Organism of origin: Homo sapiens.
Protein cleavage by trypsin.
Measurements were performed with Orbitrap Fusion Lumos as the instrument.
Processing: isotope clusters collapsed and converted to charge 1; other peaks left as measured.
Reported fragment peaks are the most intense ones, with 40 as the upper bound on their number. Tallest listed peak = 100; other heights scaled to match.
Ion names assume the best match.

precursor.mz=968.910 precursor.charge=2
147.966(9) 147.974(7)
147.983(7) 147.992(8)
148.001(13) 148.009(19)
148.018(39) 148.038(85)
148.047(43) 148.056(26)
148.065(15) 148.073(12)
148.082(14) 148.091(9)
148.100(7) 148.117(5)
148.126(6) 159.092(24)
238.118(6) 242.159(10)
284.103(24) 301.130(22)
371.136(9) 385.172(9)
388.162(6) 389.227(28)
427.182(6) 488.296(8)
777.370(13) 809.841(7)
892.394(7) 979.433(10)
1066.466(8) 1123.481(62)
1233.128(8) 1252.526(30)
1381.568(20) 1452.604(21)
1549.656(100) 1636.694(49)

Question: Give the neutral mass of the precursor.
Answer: Neutral mass = 2 × (m/z − 1.00728) = 1935.805 Da.

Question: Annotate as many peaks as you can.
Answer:
- y2 +SK[+8.0142], 242.16
- y3 +F, 389.23
- y4 +V, 488.30
- y6 +C[+57.0215]E, 777.37
- y7 +D, 892.39
- y8 +S, 979.43
- y9 +S, 1066.47
- y10 +G, 1123.48
- y11 +E, 1252.53
- y12 +E, 1381.57
- y13 +A, 1452.60
- y14 +P, 1549.66
- y15 +S, 1636.69
- b2 +WN, 301.13
- b3 +S, 388.16
- y15-H2O++, 809.84
- b2-NH3, 284.10
- b3-NH3, 371.14
- internal SPAE, 385.17
- internal PAEE, 427.18
- imm. W, 159.09

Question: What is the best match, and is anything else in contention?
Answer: WNSPAEEGSSDC[+57.0215]EVFSK[+8.0142] 0.99

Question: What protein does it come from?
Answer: Heat shock 70 kDa protein 4 (HSPA4, P34932), residues 406 to 422.

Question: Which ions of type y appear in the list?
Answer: y2, y3, y4, y6, y7, y8, y9, y10, y11, y12, y13, y14 and y15.

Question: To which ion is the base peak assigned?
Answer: Ion y14 is the peak at m/z 1549.656: the last 14 residues (PAEEGSSDCEVFSK), charge 1+.